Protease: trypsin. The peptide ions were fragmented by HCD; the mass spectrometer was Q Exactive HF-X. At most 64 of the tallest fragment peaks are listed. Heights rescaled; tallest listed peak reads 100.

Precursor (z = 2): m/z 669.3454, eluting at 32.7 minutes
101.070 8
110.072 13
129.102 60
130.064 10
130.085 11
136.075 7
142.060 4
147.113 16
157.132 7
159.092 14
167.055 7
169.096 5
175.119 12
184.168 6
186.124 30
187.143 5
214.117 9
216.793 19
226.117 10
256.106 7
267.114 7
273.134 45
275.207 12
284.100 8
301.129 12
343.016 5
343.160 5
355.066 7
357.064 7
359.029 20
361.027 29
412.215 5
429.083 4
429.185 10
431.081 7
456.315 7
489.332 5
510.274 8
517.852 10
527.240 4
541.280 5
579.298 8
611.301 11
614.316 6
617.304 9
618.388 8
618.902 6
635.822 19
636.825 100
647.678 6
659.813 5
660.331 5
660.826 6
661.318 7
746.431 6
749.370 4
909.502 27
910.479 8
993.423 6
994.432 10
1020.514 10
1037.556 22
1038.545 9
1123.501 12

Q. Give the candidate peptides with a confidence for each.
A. NWQYQETIKK (0.99)

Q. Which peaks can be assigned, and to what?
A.
- 101.070: Q immonium
- 129.102: y1-H2O
- 130.085: y1-NH3
- 136.075: Y immonium
- 147.113: y1
- 159.092: W immonium
- 273.134: a2
- 275.207: y2
- 284.100: b2-NH3
- 301.129: b2
- 429.185: b3
- 489.332: y4
- 510.274: y8-H2O^2+
- 618.388: y5
- 660.331: p-H2O^2+
- 660.826: p-NH3^2+
- 746.431: y6
- 909.502: y7
- 1037.556: y8

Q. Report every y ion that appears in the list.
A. y1, y2, y4, y5, y6, y7 and y8.

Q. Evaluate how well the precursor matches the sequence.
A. Theoretical m/z = 669.3461, thus error = -1.0 ppm.

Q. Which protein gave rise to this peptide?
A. 26S proteasome non-ATPase regulatory subunit 6 (Psmd6, Q99JI4), residues 363 to 372.

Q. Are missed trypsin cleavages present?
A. n = 1; after K9.